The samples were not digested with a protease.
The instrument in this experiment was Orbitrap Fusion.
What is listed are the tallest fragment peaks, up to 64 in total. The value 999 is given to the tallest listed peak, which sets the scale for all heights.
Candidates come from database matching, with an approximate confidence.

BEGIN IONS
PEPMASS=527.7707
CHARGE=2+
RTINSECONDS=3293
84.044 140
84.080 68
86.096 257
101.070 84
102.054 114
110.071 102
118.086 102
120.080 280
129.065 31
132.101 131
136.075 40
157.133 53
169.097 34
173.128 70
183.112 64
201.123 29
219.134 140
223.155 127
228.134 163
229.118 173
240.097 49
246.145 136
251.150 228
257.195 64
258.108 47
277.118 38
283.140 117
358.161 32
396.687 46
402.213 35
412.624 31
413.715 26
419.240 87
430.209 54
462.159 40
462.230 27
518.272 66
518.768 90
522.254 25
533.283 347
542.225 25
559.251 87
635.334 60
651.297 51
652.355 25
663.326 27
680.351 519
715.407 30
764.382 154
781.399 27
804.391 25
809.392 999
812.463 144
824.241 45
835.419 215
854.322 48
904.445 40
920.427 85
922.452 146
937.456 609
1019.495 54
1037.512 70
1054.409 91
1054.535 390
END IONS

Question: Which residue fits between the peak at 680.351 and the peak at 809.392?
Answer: The step is 129.041; glutamate (E) has residue mass 129.043 and matches it.

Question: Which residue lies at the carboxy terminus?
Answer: The residue is valine (V).

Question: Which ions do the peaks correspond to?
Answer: y1 +V 118.086; y2 +Q 246.145; y4 +FE 522.254; y7 +PAN 804.391; b2 +HL 251.150; b4 +PA 419.240; b5 +N 533.283; b6 +F 680.351; b7 +E 809.392; b8 +Q 937.456; y2-18 228.134; y2-17 229.118; y3-17 358.161; b6-17 663.326; b7-17^2 396.687; b8-17 920.427; a2 223.155; a6 652.355; a7 781.399; precursor-18^2 518.768; precursor 1054.535; int PA 169.097; int EQ-18 240.097; int EQ 258.108; int FE 277.118; int PAN 283.140; int PANF 430.209; int PANFE 559.251; Imm-E-18 84.044; Imm-L/I 86.096; Imm-Q 101.070; Imm-E 102.054; Imm-H 110.071; Imm-F 120.080

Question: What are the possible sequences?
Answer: HLPANFEQV 99%